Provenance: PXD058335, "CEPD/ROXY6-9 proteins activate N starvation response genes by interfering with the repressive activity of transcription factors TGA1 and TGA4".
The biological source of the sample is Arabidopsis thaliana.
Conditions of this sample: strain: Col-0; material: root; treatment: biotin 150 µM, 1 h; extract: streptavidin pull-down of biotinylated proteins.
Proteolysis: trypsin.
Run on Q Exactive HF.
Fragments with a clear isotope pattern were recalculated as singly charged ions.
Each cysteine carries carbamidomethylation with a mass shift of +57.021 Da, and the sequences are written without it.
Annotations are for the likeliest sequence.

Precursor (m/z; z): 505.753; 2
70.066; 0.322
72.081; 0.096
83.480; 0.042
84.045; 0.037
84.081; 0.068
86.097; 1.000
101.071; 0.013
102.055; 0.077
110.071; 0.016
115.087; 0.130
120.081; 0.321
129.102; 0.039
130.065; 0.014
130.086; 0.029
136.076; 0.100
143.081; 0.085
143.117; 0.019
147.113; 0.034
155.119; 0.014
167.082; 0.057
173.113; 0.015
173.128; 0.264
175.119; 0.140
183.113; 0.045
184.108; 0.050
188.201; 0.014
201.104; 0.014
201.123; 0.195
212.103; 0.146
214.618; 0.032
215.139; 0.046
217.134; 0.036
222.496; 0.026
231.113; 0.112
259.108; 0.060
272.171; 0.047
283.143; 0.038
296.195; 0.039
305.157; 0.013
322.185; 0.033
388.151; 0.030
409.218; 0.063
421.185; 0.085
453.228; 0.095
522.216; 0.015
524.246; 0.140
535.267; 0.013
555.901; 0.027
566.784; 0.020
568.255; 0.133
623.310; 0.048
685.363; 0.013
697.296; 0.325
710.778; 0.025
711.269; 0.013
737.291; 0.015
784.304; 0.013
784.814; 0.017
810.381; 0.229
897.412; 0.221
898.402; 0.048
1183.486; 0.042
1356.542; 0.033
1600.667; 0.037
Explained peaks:
175.12	y1 +R
322.19	y2 +F
453.23	y3 +M
568.26	y4 +D
697.30	y5 +E
810.38	y6 +I
897.41	y7 +S
201.12	b2 +LS
305.16	y2-NH3
183.11	b2-H2O
296.20	b3-H2O
173.13	a2
84.05	immonium E-H2O
86.10	immonium L/I
102.06	immonium E
120.08	immonium F
Interpretation: LSIEDMFR (very strong)
Mods: none
Molecular formula: C44H71N11O14S
Cleavages seen: 7 of 7
Order not fixed by the main ion series: none